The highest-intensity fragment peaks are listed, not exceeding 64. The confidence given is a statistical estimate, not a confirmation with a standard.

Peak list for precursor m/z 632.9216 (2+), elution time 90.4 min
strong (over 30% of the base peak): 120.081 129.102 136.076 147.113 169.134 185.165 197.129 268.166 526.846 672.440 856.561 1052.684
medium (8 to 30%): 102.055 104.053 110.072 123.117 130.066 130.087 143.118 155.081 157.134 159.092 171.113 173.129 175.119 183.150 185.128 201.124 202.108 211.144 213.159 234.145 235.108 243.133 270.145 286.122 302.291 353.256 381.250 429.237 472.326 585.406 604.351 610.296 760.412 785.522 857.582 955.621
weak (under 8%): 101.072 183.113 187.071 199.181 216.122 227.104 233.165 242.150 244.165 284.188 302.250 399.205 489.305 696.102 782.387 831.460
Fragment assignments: 175.119 = y1 +R; 472.326 = y4 +ALL; 585.406 = y5 +L; 672.440 = y6 +S; 785.522 = y7 +I; 856.561 = y8 +A; 955.621 = y9 +V; 1052.684 = y10 +P; 526.846 = y10^2+; 213.159 = b2 +IV; 185.165 = a2; 268.166 = int PVA; 381.250 = int PVAI
Hits:
  IVPVAISLALLR - 99%
Calculated mass: 1263.8278 Da | Error: +0.6 ppm | Intensity explained: 35% | Bond coverage: 8 of 11 | Source protein: UMP-CMP kinase (Esi_0189_0070, D7FPH2) | Species: Ectocarpus siliculosus | Observed mass: 1263.829 Da | Residues whose order the peaks leave open: I1-V2, A9-L11

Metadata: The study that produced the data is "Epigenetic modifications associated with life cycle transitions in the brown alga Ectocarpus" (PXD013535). The sample was obtained from Ectocarpus siliculosus. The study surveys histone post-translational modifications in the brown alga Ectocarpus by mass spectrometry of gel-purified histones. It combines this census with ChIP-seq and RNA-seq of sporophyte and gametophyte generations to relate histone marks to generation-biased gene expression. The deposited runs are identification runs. For digestion, trypsin was used. Recorded with HCD fragmentation (instrument: Q Exactive HF-X).